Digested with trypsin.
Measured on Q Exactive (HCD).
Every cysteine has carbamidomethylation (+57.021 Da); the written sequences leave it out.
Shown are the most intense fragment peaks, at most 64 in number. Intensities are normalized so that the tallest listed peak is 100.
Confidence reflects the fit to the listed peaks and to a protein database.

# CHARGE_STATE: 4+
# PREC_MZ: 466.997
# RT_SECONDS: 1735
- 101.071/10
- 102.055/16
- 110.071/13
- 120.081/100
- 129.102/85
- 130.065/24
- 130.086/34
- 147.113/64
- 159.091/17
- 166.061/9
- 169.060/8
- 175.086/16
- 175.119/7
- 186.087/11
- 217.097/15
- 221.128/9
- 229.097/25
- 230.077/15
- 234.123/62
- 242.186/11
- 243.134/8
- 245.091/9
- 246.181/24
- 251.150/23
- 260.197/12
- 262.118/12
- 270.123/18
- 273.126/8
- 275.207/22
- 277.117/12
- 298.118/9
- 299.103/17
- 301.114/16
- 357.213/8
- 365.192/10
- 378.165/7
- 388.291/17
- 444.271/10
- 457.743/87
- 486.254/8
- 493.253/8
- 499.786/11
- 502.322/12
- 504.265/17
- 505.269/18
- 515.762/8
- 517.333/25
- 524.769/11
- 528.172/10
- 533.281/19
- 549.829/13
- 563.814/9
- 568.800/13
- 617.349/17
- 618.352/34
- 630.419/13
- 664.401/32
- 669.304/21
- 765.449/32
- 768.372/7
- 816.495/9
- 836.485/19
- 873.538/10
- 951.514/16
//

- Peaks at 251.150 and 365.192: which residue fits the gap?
  Here the gap is 114.042, a match for asparagine (N) with its residue mass of 114.043.

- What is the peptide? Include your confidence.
  IHNQNNEQAWKEILK [very strong]

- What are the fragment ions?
  147.113 y1
260.197 y2
502.322 y4
630.419 y5
816.495 y6
444.271 y7^2
251.150 b2
365.192 b3
493.253 b4
129.102 y1-18
130.086 y1-17
242.186 y2-18
499.786 y8-17^2
563.814 y9-18^2
101.071 immonium Q
102.055 immonium E
110.071 immonium H
159.091 immonium W

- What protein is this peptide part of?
  Holocytochrome c-type synthase (HCCS, P53701), residues 153 to 167.

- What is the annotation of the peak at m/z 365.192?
  The peak at m/z 365.192 is assigned to b3, which represents the first 3 residues (IHN), charge 1+.